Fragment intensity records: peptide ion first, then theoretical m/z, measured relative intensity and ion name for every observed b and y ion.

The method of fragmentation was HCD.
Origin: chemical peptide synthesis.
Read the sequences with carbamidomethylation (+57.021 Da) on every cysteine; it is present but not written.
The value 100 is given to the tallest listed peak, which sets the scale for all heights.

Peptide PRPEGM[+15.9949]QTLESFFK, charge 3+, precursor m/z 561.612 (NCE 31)
-----
(147.113 44) (y1)
(254.161 67) (b2)
(269.143 8) (b5(2+))
(294.181 39) (y2)
(342.660 53) (b6(2+))
(406.690 41) (b7(2+))
(441.250 8) (y3)
(457.213 30) (b8(2+))
(480.257 21) (b4)
(528.282 55) (y4)
(537.278 51) (b5)
(578.277 4) (b10(2+))
(621.793 5) (b11(2+))
(657.324 88) (y5)
(684.313 57) (b6)
(715.337 13) (y12(2+))
(770.408 100) (y6)
(812.372 19) (b7)
(871.456 60) (y7)
(999.515 14) (y8)
-----

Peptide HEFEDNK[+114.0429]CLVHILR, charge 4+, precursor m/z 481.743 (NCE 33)
-----
(175.119 19) (y1)
(267.109 57) (b2)
(269.677 43) (y4(2+))
(288.203 32) (y2)
(319.211 17) (y5(2+))
(375.753 11) (y6(2+))
(384.894 12) (y8(3+))
(401.287 57) (y3)
(414.177 32) (b3)
(422.908 3) (y9(3+))
(455.768 76) (y7(2+))
(507.717 4) (b7(2+))
(538.346 100) (y4)
(543.220 27) (b4)
(576.837 22) (y8(2+))
(587.733 3) (b8(2+))
(633.859 2) (y9(2+))
(637.414 49) (y5)
(658.247 37) (b5)
(691.372 3) (y10(2+))
(750.498 22) (y6)
(910.529 19) (y7)
-----

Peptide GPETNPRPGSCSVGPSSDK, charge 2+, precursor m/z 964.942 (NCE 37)
-----
(147.113 23) (y1)
(155.081 29) (b2)
(262.140 31) (y2)
(284.124 19) (b3)
(349.172 48) (y3)
(385.172 9) (b4)
(436.204 11) (y4)
(533.257 53) (y5)
(590.278 100) (y6)
(689.346 13) (y7)
(715.838 12) (y14(2+))
(752.369 27) (b7)
(776.378 8) (y8)
(823.384 14) (y16(2+))
(993.475 7) (b10)
(1153.505 7) (b11)
(1177.515 32) (y12)
(1240.537 26) (b12)
(1339.606 33) (b13)
(1396.627 48) (b14)
(1430.669 39) (y14)
(1782.771 8) (b18)
-----

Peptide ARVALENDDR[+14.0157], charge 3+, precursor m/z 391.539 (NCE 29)
-----
(189.135 37) (y1)
(199.629 3) (b4(2+))
(228.146 11) (b2)
(304.162 54) (y2)
(327.214 15) (b3)
(398.251 100) (b4)
(419.188 21) (y3)
(511.335 69) (b5)
(533.231 48) (y4)
(640.378 17) (b6)
(662.274 16) (y5)
-----

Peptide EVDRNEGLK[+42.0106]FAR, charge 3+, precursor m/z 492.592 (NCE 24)
-----
(175.119 8) (y1)
(197.116 2) (y3(2+))
(229.118 2) (b2)
(246.156 15) (y2)
(282.169 31) (y4(2+))
(338.711 11) (y5(2+))
(367.221 6) (y6(2+))
(393.224 83) (y3)
(563.330 100) (y4)
(566.815 6) (y9(2+))
(615.809 3) (b10(2+))
(624.328 53) (y10(2+))
(673.862 10) (y11(2+))
(676.414 17) (y5)
(733.436 20) (y6)
(743.332 1) (b6)
(800.353 13) (b7)
(913.437 13) (b8)
-----

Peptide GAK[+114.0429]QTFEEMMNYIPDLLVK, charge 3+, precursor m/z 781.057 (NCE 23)
-----
(147.113 3) (y1)
(246.181 2) (y2)
(342.718 5) (y6(2+))
(359.265 3) (y3)
(371.204 9) (b3)
(399.260 6) (y7(2+))
(472.349 2) (y4)
(499.262 3) (b4)
(503.235 5) (b8(2+))
(537.813 2) (y9(2+))
(568.756 9) (b9(2+))
(587.376 1) (y5)
(600.310 3) (b5)
(603.334 4) (y10(2+))
(634.276 8) (b10(2+))
(668.854 2) (y11(2+))
(684.429 100) (y6)
(691.297 11) (b11(2+))
(733.375 2) (y12(2+))
(747.378 6) (b6)
(772.829 32) (b12(2+))
(797.513 35) (y7)
(829.371 12) (b13(2+))
(876.421 4) (b7)
(960.576 23) (y8)
(985.984 1) (y16(2+))
(991.953 1) (b16(2+))
(1005.464 10) (b8)
(1074.619 25) (y9)
(1136.504 13) (b9)
(1205.660 7) (y10)
(1267.545 7) (b10)
(1381.588 2) (b11)
(1544.651 2) (b12)
(1657.735 1) (b13)
-----

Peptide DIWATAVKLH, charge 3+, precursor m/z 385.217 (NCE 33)
-----
(156.077 100) (y1)
(229.118 12) (b2)
(248.666 1) (y4(2+))
(269.161 32) (y2)
(284.184 7) (y5(2+))
(334.708 13) (y6(2+))
(370.227 8) (y7(2+))
(397.256 26) (y3)
(463.266 3) (y8(2+))
(486.235 1) (b4)
(496.324 22) (y4)
(567.361 25) (y5)
(668.409 30) (y6)
(739.446 19) (y7)
-----

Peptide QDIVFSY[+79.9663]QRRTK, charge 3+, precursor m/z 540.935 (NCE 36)
-----
(147.113 4) (y1)
(244.093 10) (b2)
(344.714 2) (y5(2+))
(357.177 4) (b3)
(404.262 3) (y3)
(466.229 5) (y6(2+))
(509.745 30) (y7(2+))
(583.279 100) (y8(2+))
(632.814 61) (y9(2+))
(689.356 26) (y10(2+))
(737.846 3) (b11(2+))
(746.869 10) (y11(2+))
(931.451 2) (y6)
(1018.483 5) (y7)
(1165.551 3) (y8)
-----

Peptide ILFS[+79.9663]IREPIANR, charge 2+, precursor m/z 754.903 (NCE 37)
-----
(175.119 88) (y1)
(227.175 41) (b2)
(360.199 15) (y3)
(428.243 13) (y7(2+))
(484.785 43) (y8(2+))
(570.336 100) (y5)
(699.378 48) (y6)
-----

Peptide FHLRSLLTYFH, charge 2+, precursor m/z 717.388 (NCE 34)
-----
(156.077 100) (y1)
(285.135 19) (b2)
(303.145 24) (y2)
(377.722 3) (b6(2+))
(398.219 3) (b3)
(434.264 4) (b7(2+))
(466.208 4) (y3)
(484.787 10) (b8(2+))
(554.320 3) (b4)
(566.319 3) (b9(2+))
(567.256 3) (y4)
(639.853 1) (b10(2+))
(641.352 1) (b5)
(643.854 2) (y10(2+))
(754.436 4) (b6)
(867.520 7) (b7)
(968.568 12) (b8)
(1131.631 20) (b9)
(1149.641 3) (y9)
(1278.699 17) (b10)
-----

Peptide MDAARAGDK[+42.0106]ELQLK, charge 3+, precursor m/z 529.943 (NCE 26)
-----
(147.113 2) (y1)
(247.075 9) (b2)
(260.197 2) (y2)
(318.112 2) (b3)
(501.340 2) (y4)
(544.245 1) (b10(2+))
(600.341 3) (y10(2+))
(630.382 2) (y5)
(635.859 12) (y11(2+))
(671.378 62) (y12(2+))
(728.891 100) (y13(2+))
(800.488 2) (y6)
-----